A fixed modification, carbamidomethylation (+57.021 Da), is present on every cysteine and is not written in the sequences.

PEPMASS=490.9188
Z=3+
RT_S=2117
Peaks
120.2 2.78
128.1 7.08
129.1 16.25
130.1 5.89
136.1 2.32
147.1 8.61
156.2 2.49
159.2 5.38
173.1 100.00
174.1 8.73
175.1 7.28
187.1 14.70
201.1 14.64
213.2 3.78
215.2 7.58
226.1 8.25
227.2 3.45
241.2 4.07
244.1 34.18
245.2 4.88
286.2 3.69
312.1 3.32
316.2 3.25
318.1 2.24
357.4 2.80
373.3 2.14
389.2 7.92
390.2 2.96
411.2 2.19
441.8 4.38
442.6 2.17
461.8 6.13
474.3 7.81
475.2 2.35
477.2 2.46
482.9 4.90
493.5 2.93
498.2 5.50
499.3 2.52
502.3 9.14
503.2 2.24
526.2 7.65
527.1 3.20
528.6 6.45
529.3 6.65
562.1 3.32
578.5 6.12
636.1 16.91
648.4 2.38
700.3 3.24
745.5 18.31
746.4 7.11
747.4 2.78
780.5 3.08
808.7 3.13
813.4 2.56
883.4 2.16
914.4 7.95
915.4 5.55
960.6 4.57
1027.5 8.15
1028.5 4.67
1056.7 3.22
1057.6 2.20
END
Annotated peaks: 129.1 y1-H2O+ | 147.1 y1+ | 173.1 b2+ | 226.1 b3-H2O+ or y2-H2O+ | 244.1 y2+ or b3+ | 883.4 b10+ | 914.4 y10+ | 915.4 y10+ 13C | 1027.5 b12+ | 1028.5 b12+ 13C
Proposed sequence: ATADTPAPASSGLSPK
Confidence: 80%
Runners-up: other (20%)
Measured neutral mass: 1469.735 Da

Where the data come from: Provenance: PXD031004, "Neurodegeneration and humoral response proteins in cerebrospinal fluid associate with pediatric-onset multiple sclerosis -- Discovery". Sample organism: Homo sapiens. enzyme=trypsin. Acquisition instrument: Orbitrap Fusion. Fragments were measured at unit resolution, so match them within 0.5 m/z.